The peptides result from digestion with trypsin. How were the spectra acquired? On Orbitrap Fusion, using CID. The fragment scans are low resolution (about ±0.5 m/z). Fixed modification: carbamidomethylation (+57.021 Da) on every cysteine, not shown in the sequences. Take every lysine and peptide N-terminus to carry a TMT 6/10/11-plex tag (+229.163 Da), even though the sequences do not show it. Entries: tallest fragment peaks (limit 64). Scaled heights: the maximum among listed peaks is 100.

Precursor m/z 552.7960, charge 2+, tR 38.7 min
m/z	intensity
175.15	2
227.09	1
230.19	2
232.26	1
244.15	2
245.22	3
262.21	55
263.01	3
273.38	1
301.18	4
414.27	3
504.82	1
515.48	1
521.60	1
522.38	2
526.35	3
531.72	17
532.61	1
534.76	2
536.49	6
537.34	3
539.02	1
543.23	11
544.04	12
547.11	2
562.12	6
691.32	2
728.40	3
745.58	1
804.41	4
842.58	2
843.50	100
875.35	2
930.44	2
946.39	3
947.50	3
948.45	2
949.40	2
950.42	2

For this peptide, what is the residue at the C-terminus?
Arginine, i.e. R.

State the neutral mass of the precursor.
1103.577 Da, i.e. (m/z − 1.00728) × 2.

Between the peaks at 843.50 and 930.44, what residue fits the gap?
Observed difference: 86.94. Matching residue: serine (S). Residue mass: 87.03.

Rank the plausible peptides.
ALEGQDSR - confident

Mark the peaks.
ion	m/z
y1	175.15
y2	262.21
b1	301.18
b2	414.27
b3	543.23
prec-H2O^2	544.04
y5	562.12
y6	691.32
b5	728.40
y7	804.41
b6	843.50
b7	930.44